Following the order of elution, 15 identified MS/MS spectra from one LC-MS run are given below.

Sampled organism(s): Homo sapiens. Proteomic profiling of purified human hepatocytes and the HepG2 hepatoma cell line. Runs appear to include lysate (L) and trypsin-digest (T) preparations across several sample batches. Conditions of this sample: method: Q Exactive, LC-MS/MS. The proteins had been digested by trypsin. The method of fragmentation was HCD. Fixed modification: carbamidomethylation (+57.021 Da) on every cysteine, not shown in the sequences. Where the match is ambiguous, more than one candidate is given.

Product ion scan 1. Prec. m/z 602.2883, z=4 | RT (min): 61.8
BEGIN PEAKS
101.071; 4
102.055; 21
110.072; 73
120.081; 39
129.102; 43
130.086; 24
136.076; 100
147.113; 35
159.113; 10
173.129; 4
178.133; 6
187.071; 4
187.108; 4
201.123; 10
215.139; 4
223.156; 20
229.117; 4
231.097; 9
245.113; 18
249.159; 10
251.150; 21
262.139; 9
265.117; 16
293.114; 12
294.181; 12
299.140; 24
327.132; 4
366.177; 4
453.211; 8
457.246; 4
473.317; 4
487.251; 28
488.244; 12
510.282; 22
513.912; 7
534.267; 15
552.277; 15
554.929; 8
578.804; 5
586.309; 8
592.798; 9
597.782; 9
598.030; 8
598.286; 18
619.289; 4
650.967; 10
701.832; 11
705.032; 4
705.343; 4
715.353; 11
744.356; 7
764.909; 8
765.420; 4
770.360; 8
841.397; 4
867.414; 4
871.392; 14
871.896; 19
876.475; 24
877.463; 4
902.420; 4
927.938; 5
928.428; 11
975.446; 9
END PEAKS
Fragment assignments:
  147.113 y1
  294.181 y2
  457.246 y3
  744.356 y6
  701.832 y12++
  770.360 y13++
  513.912 y13+++
  871.392 y15++
  927.938 y16++
  251.150 b2
  366.177 b3
  453.211 b4
  552.277 b5
  867.414 b8
  488.244 b13+++
  554.929 b15+++
  975.446 b18++
  129.102 y1-H2O
  130.086 y1-NH3
  534.267 b5-H2O
  902.420 b17-NH3++
  223.156 a2
  597.782 p-H2O++++
  598.030 p-NH3++++
  159.113 internal SV-CO
  173.129 internal LS-CO
  187.071 internal EG
  187.108 internal SV
  201.123 internal LS
  229.117 internal LD
  231.097 internal TE
  265.117 internal EY-CO
  293.114 internal EY
  102.055 imm E
  110.072 imm H
  120.081 imm F
  136.076 imm Y
  598.286 p-NH3++++ 13C
  871.896 y15++ 13C
Suggested sequence: HLDSVLSDHTRNSAEGTEYFK [99%]

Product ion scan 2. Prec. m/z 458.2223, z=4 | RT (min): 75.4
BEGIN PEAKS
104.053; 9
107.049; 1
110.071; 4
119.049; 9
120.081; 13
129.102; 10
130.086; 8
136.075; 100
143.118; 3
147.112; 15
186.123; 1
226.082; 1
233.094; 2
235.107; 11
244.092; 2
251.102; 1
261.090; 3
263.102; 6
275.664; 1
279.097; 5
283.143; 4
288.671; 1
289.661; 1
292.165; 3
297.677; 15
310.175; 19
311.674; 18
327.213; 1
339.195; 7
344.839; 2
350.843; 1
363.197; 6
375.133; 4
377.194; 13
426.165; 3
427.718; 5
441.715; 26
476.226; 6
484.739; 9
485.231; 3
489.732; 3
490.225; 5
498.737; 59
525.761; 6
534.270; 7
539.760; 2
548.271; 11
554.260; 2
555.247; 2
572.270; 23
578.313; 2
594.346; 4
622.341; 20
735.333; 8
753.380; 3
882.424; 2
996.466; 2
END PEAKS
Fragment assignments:
  147.112 y1
  310.175 y2
  572.270 y4
  735.333 y5
  327.213 b3
  622.341 b6
  311.674 b6++
  753.380 b7
  377.194 b7++
  882.424 b8
  441.715 b8++
  996.466 b9
  498.737 b9++
  548.271 b10++
  129.102 y1-H2O
  130.086 y1-NH3
  292.165 y2-H2O
  554.260 y4-H2O
  555.247 y4-NH3
  489.732 b9-H2O++
  490.225 b9-NH3++
  539.760 b10-NH3++
  143.118 a2
  594.346 a6
  226.082 internal EN-H2O
  233.094 internal ME-CO
  235.107 internal DF-CO
  244.092 internal EN
  251.102 internal YD-CO
  261.090 internal ME
  263.102 internal DF
  279.097 internal YD
  375.133 internal MEN
  426.165 internal YDF
  104.053 imm M
  110.071 imm H
  120.081 imm F
  136.075 imm Y
Suggested sequence: GLRGTHMENVYDFYK [99%]

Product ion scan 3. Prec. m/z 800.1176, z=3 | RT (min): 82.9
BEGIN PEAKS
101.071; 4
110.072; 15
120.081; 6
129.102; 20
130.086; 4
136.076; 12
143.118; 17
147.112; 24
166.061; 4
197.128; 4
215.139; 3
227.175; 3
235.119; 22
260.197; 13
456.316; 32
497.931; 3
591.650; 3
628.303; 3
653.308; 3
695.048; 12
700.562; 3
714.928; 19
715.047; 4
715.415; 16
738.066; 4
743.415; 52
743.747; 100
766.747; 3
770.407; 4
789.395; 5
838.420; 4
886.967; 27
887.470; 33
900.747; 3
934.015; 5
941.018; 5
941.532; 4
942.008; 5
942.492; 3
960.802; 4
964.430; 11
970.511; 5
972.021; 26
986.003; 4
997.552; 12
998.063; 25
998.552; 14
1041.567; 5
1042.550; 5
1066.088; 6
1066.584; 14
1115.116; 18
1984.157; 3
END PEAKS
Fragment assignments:
  147.112 y1
  260.197 y2
  456.316 y4
  714.928 y12++
  941.018 y16++
  997.552 y17++
  1066.088 y18++
  743.415 y19+++
  970.511 b9
  1041.567 b10
  972.021 b17++
  129.102 y1-H2O
  130.086 y1-NH3
  143.118 a2
  110.072 imm H
  136.076 imm Y
  743.747 y19+++ 13C
  998.063 y17++ 13C
  1066.584 y18++ 13C
Suggested sequence: GIPHLVTHDARTIRYPDPVIK [90%]

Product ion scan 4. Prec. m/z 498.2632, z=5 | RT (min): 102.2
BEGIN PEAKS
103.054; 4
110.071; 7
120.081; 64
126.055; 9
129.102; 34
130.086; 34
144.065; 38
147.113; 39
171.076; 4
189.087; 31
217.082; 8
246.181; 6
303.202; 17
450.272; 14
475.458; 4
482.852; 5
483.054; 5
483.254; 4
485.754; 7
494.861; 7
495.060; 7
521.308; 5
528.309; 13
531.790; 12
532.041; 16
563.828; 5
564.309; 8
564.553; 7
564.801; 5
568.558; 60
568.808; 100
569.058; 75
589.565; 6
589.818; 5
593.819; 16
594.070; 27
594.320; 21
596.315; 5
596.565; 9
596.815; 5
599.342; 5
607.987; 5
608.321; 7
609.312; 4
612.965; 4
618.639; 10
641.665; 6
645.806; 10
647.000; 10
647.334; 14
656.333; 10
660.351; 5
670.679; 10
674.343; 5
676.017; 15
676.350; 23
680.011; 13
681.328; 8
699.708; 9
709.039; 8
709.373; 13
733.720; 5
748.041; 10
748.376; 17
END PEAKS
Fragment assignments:
  147.113 y1
  246.181 y2
  303.202 y3
  450.272 y4
  521.308 y5
  528.309 y10++
  563.828 y11++
  599.342 y12++
  217.082 b2
  645.806 b11++
  681.328 b12++
  618.639 b17+++
  656.333 b18+++
  680.011 b19+++
  748.041 b21+++
  129.102 y1-H2O
  130.086 y1-NH3
  189.087 a2
  494.861 p-NH3^5
  110.071 imm H
  120.081 imm F
  495.060 p-NH3^5 13C
  748.376 b21+++ 13C
Suggested sequence: DTFERLGRDAEAAHRAGLAFGVK [90%]

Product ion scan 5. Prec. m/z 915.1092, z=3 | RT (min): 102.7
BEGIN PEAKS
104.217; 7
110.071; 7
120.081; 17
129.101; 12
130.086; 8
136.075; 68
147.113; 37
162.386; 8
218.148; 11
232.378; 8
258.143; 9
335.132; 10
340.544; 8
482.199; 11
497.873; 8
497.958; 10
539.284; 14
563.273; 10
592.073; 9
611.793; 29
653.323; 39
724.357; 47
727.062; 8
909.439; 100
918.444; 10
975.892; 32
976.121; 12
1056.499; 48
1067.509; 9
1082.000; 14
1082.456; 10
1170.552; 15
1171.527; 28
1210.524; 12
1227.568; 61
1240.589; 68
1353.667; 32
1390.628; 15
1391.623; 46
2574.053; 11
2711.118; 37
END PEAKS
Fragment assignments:
  147.113 y1
  218.148 y2
  539.284 y5
  653.323 y6
  724.357 y7
  909.439 y9
  1056.499 y10
  1170.552 y11
  1227.568 y12
  1390.628 y13
  1240.589 b12
  1353.667 b13
  129.101 y1-H2O
  130.086 y1-NH3
  1210.524 y12-NH3
  611.793 b12-H2O++
  258.143 internal SGI
  335.132 internal YGN
  482.199 internal YGNF
  120.081 imm F
  136.075 imm Y
Suggested sequence: YGRIIM[Oxidation]TSSASGIYGNFGQANYSAAK [90%]

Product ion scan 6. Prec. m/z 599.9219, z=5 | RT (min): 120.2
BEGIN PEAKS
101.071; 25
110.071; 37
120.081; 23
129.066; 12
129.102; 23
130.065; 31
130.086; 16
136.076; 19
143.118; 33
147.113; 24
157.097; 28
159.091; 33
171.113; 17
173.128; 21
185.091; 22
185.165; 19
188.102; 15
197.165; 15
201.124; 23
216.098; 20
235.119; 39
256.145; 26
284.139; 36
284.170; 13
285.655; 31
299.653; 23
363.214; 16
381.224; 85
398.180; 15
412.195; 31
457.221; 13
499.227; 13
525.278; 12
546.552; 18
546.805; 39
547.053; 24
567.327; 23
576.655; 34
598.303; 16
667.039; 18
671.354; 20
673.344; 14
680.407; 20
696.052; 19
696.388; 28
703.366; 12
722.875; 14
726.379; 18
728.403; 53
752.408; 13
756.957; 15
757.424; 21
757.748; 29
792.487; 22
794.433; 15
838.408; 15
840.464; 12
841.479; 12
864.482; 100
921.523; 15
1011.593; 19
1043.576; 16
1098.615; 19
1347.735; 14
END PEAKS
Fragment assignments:
  147.113 y1
  284.170 y2
  381.224 y3
  567.327 y5
  680.407 y6
  864.482 y16++
  576.655 y16+++
  667.039 y19+++
  1043.576 y20++
  696.052 y20+++
  728.403 y21+++
  757.424 y22+++
  201.124 b2
  598.303 b5
  129.102 y1-H2O
  130.086 y1-NH3
  363.214 y3-H2O
  173.128 a2
  398.180 internal NPW
  412.195 internal PWQ
  499.227 internal PWQS
  101.071 imm Q
  110.071 imm H
  159.091 imm W
  696.388 y20+++ 13C
Suggested sequence: ISNPWQSPSGTLPALRTSHGEVISVPHK [90%]

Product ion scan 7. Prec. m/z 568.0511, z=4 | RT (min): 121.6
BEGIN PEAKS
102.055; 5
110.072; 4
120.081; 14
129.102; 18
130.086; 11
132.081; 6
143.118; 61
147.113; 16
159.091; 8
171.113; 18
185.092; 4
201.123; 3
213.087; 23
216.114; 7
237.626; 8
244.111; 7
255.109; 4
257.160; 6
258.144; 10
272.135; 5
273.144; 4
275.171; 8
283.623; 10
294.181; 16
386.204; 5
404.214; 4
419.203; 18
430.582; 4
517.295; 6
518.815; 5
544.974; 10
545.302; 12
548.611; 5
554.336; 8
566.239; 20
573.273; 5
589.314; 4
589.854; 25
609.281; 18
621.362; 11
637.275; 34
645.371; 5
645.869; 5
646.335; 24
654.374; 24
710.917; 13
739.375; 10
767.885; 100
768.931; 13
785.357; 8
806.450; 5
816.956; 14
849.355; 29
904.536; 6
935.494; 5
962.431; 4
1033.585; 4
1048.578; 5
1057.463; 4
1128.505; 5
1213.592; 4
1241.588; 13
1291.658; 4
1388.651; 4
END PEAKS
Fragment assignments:
  147.113 y1
  275.171 y2
  404.214 y3
  517.295 y4
  518.815 y8++
  554.336 y9++
  589.854 y10++
  654.374 y11++
  710.917 y12++
  816.956 y14++
  544.974 y14+++
  272.135 b2
  419.203 b3
  566.239 b4
  283.623 b4++
  637.275 b5
  849.355 b7
  962.431 b8
  129.102 y1-H2O
  130.086 y1-NH3
  257.160 y2-H2O
  258.144 y2-NH3
  386.204 y3-H2O
  645.371 y11-H2O++
  255.109 b2-NH3
  573.273 b5-CH4SO
  785.357 b7-CH4SO
  609.281 a5
  102.055 imm E
  110.072 imm H
  120.081 imm F
  645.869 y11-H2O++ 13C
Suggested sequence: DRFM[Oxidation]APDIEAAHRLLLEQK [99%]

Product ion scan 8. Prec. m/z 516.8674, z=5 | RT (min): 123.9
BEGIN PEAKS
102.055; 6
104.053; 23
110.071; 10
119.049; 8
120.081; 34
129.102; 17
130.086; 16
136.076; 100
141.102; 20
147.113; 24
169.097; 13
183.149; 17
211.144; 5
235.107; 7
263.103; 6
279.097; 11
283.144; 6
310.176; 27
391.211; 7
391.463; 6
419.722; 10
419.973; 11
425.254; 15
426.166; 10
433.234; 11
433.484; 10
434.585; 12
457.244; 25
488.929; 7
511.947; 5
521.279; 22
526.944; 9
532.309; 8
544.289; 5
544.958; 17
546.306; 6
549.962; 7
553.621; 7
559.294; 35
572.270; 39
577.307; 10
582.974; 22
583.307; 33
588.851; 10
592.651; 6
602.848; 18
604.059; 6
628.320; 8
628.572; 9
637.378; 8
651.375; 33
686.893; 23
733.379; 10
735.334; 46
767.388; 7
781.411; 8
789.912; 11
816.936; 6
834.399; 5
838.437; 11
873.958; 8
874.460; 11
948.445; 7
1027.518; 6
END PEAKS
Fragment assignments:
  147.113 y1
  310.176 y2
  457.244 y3
  572.270 y4
  735.334 y5
  834.399 y6
  948.445 y7
  169.097 b2
  686.893 b13++
  816.936 b15++
  544.958 b15+++
  873.958 b16++
  582.974 b16+++
  129.102 y1-H2O
  130.086 y1-NH3
  141.102 a2
  183.149 internal PL-CO
  211.144 internal PL
  235.107 internal DF-CO
  263.103 internal DF
  279.097 internal YD
  426.166 internal YDF
  102.055 imm E
  104.053 imm M
  110.071 imm H
  120.081 imm F
  136.076 imm Y
  583.307 b16+++ 13C
  874.460 b16++ 13C
Suggested sequence: APLALERGLRGTHMENVYDFYK [90%]

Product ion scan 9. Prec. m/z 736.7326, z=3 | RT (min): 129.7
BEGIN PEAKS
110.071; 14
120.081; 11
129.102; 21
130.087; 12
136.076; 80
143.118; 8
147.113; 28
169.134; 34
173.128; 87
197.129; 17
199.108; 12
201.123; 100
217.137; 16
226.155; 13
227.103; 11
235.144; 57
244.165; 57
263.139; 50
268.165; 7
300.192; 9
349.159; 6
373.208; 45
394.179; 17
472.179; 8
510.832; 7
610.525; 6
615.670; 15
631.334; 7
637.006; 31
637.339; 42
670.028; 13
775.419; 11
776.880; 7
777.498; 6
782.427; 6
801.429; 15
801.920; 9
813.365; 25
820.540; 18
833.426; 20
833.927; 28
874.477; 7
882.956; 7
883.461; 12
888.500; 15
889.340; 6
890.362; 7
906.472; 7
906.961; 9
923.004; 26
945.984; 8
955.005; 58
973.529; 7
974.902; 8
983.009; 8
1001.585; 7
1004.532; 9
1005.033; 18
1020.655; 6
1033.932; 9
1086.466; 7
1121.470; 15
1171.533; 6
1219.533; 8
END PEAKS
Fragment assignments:
  147.113 y1
  244.165 y2
  820.540 y7
  1020.655 y9
  510.832 y9++
  906.472 y15++
  955.005 y16++
  637.006 y16+++
  1004.532 y17++
  670.028 y17+++
  201.123 b2
  300.192 b3
  983.009 b17++
  129.102 y1-H2O
  130.087 y1-NH3
  226.155 y2-H2O
  874.477 y15-CH4SO++
  923.004 y16-CH4SO++
  173.128 a2
  169.134 internal VP-CO
  197.129 internal VP
  199.108 internal PT
  110.071 imm H
  136.076 imm Y
  637.339 y16+++ 13C
  1005.033 y17++ 13C
Suggested sequence: SIVPTM[Oxidation]HYQDSLPRLPIPK [90%]

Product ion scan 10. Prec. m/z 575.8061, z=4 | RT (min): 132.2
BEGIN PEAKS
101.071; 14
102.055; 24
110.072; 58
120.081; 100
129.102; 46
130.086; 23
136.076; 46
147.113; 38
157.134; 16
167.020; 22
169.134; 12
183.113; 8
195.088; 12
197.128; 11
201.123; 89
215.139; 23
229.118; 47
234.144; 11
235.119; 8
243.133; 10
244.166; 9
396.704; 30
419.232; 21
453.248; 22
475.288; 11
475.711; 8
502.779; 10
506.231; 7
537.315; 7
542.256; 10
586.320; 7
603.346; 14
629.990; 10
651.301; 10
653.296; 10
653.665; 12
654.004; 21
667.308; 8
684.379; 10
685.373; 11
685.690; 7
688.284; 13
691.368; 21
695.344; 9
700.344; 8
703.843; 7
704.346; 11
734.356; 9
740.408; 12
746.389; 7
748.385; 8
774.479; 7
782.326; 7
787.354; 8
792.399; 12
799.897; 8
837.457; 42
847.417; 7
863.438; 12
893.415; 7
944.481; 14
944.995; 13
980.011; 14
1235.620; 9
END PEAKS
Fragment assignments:
  147.113 y1
  234.144 y2
  475.288 y5
  603.346 y6
  740.408 y7
  837.457 y8
  419.232 y8++
  944.481 y16++
  629.990 y16+++
  980.011 y17++
  653.665 y17+++
  691.368 y18+++
  229.118 b2
  129.102 y1-H2O
  130.086 y1-NH3
  586.320 y6-NH3
  201.123 a2
  215.139 internal EL-CO
  235.119 internal PH
  243.133 internal EL
  101.071 imm Q
  102.055 imm E
  110.072 imm H
  120.081 imm F
  654.004 y17+++ 13C
Suggested sequence: VELANMNRLFFQPHQAGLSK [90%]

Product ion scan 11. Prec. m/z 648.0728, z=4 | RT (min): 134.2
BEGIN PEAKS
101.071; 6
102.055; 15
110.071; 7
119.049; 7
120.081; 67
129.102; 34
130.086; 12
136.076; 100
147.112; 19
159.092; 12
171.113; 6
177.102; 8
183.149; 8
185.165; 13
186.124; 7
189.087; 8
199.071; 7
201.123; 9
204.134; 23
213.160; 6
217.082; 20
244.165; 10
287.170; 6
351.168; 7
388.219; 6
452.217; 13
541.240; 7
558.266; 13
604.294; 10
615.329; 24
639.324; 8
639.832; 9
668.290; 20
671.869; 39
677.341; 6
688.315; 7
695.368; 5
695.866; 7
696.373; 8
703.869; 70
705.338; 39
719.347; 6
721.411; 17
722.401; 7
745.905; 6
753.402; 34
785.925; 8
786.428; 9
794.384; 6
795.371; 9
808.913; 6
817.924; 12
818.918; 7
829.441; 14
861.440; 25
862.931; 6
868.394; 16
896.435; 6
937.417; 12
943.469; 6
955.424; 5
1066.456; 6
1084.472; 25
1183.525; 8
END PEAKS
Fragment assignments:
  147.112 y1
  204.134 y2
  351.168 y3
  452.217 y4
  668.290 y6
  703.869 y13++
  753.402 y14++
  817.924 y15++
  861.440 y16++
  558.266 b4
  705.338 b5
  868.394 b6
  955.424 b7
  1084.472 b8
  129.102 y1-H2O
  130.086 y1-NH3
  186.124 y2-H2O
  287.170 y3-CH4SO
  388.219 y4-CH4SO
  604.294 y6-CH4SO
  671.869 y13-CH4SO++
  785.925 y15-CH4SO++
  808.913 y15-H2O++
  829.441 y16-CH4SO++
  541.240 b4-NH3
  688.315 b5-NH3
  937.417 b7-H2O
  1066.456 b8-H2O
  896.435 b15-NH3++
  677.341 a5
  171.113 internal LG
  185.165 internal VL-CO
  189.087 internal SE-CO
  199.071 internal SE-H2O
  201.123 internal LS
  213.160 internal VL
  217.082 internal SE
  101.071 imm Q
  102.055 imm E
  120.081 imm F
  136.076 imm Y
  159.092 imm W
  786.428 y15-CH4SO++ 13C
Suggested sequence: KWDQFYSEVLGRPTTLSETM[Oxidation]GK [99%]

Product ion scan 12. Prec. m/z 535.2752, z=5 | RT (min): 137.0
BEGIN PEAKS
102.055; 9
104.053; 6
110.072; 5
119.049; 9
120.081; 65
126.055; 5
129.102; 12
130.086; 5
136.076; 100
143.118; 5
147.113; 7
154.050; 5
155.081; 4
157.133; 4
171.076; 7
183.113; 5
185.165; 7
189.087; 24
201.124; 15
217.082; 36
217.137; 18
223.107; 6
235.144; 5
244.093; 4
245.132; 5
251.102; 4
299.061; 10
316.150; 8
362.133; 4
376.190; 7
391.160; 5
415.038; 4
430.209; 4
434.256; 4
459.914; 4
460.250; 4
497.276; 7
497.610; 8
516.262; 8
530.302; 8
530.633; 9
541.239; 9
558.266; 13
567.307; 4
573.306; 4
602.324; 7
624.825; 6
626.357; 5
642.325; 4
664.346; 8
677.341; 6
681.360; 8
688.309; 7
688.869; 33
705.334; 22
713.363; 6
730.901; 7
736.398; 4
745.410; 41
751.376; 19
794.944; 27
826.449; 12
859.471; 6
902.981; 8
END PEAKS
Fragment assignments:
  147.113 y1
  434.256 y3
  664.346 y5
  751.376 y6
  376.190 y6++
  688.869 y12++
  745.410 y13++
  497.276 y13+++
  794.944 y14++
  530.302 y14+++
  859.471 y15++
  573.306 y15+++
  902.981 y16++
  602.324 y16+++
  430.209 b3
  558.266 b4
  705.334 b5
  713.363 b18+++
  129.102 y1-H2O
  130.086 y1-NH3
  736.398 y13-H2O++
  541.239 b4-NH3
  688.309 b5-NH3
  677.341 a5
  183.113 internal LS-H2O
  189.087 internal SE-CO
  201.124 internal LS
  217.082 internal SE
  223.107 internal YS-CO
  244.093 internal DQ
  251.102 internal YS
  316.150 internal SEV
  391.160 internal DQF
  102.055 imm E
  104.053 imm M
  120.081 imm F
  136.076 imm Y
  497.610 y13+++ 13C
  530.633 y14+++ 13C
Suggested sequence: KWDQFYSEVLGRPTTLSETMRK [99%]

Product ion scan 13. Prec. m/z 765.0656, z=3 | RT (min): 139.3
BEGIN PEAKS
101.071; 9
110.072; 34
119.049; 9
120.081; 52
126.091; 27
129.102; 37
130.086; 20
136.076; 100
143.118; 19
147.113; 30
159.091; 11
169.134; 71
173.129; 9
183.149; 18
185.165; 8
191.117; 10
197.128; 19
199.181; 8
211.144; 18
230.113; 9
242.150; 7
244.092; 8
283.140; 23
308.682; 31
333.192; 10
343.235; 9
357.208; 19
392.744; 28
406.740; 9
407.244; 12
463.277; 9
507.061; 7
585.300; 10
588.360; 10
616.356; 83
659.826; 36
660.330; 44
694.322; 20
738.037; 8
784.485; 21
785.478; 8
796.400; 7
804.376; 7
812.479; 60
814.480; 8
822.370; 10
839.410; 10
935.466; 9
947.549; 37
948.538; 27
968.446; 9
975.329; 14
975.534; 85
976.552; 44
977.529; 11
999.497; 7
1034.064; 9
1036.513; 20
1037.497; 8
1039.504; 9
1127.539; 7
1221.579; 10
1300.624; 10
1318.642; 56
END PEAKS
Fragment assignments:
  147.113 y1
  333.192 y2
  694.322 y5
  935.466 y7
  1036.513 y8
  1318.642 y11
  659.826 y11++
  616.356 b5
  308.682 b5++
  357.208 b6++
  812.479 b7
  406.740 b7++
  975.534 b8
  129.102 y1-H2O
  130.086 y1-NH3
  804.376 y6-H2O
  1300.624 y11-H2O
  588.360 a5
  784.485 a7
  947.549 a8
  169.134 internal PV-CO
  197.128 internal PV
  230.113 internal QT
  242.150 internal LQ
  283.140 internal PGQ
  101.071 imm Q
  120.081 imm F
  136.076 imm Y
  159.091 imm W
  660.330 y11++ 13C
Suggested sequence: [Acetyl]-ARFAKPVYPGQTLQTEMWK [99%]

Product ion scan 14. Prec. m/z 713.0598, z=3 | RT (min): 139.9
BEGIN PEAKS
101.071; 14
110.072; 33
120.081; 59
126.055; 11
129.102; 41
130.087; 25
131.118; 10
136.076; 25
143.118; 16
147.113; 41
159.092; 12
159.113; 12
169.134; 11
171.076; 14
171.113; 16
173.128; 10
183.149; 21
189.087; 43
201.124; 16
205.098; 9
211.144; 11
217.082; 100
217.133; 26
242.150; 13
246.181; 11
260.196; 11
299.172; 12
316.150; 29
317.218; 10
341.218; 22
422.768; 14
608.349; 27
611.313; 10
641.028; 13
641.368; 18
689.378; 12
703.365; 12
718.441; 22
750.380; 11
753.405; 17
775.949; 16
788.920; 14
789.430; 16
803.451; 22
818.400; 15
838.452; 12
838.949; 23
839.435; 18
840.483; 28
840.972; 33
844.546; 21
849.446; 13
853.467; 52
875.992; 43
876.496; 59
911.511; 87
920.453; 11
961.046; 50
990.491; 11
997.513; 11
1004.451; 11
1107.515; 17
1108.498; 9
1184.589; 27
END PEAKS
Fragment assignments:
  147.113 y1
  246.181 y2
  317.218 y3
  159.113 y3++
  718.441 y13++
  775.949 y14++
  840.483 y15++
  875.992 y16++
  911.511 y17++
  961.046 y18++
  217.082 b2
  316.150 b3
  611.313 b11++
  129.102 y1-H2O
  130.087 y1-NH3
  189.087 a2
  143.118 internal VA-CO
  171.113 internal VA
  173.128 internal LS-CO
  201.124 internal LS
  242.150 internal VAA
  299.172 internal VAQ
  101.071 imm Q
  110.072 imm H
  876.496 y16++ 13C
Suggested sequence: SEVAAEN[Deamidated]HLRLLSTVAQAVK [99%]

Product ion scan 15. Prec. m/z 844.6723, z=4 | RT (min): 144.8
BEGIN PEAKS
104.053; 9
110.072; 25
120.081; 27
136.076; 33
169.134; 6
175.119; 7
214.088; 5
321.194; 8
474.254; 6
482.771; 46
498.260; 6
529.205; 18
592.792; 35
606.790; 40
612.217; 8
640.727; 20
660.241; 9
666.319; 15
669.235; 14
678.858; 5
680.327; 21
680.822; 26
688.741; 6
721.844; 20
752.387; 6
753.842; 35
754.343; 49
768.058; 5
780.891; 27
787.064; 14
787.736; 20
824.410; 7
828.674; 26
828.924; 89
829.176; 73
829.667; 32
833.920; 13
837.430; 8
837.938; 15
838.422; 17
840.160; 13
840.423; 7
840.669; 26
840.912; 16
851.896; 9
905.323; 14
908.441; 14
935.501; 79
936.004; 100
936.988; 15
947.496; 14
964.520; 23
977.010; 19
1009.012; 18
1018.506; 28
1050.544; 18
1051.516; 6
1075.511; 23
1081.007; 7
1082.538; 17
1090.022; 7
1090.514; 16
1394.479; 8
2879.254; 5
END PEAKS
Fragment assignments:
  175.119 y1
  321.194 y5++
  964.520 y8
  482.771 y8++
  678.858 y12++
  752.387 y13++
  780.891 y14++
  837.430 y15++
  935.501 y17++
  1009.012 y18++
  1082.538 y19++
  1018.506 b8
  1075.511 b9
  606.790 b10++
  680.327 b11++
  753.842 b12++
  851.896 b14++
  908.441 b15++
  947.496 y8-NH3
  474.254 y8-NH3++
  828.924 y15-NH3++
  1050.544 y19-CH4SO++
  1081.007 b19-NH3++
  828.674 p-CH4SO++++
  840.160 p-H2O++++
  840.423 p-NH3++++
  104.053 imm M
  110.072 imm H
  120.081 imm F
  136.076 imm Y
  754.343 b12++ 13C
  840.669 p-NH3++++ 13C
  840.912 p-NH3++++ 13C2
  936.004 y17++ 13C
Suggested sequence: YQRVELNDGHFM[Oxidation]PVLGFGTYAPPEVPRNR [90%]